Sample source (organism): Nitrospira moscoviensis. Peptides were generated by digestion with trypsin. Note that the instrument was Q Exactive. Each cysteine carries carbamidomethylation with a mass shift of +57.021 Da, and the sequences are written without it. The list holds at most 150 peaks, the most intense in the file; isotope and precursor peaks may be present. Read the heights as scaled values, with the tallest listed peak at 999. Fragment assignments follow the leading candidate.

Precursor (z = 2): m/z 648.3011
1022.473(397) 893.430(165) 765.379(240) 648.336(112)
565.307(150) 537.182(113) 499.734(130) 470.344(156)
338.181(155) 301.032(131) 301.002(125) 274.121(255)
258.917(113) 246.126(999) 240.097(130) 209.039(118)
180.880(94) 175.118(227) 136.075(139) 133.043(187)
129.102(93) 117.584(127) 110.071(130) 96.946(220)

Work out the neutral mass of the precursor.
Mass (neutral) 1294.588 Da, computed as (m/z − 1.00728) × 2.

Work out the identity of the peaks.
175.118 = y1; 338.181 = y2; 565.307 = y4; 765.379 = y6; 274.121 = b2; 133.043 = a1; 246.126 = a2; 136.075 = Imm-Y

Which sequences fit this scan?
{"CLEQAEQVYR": 0.99}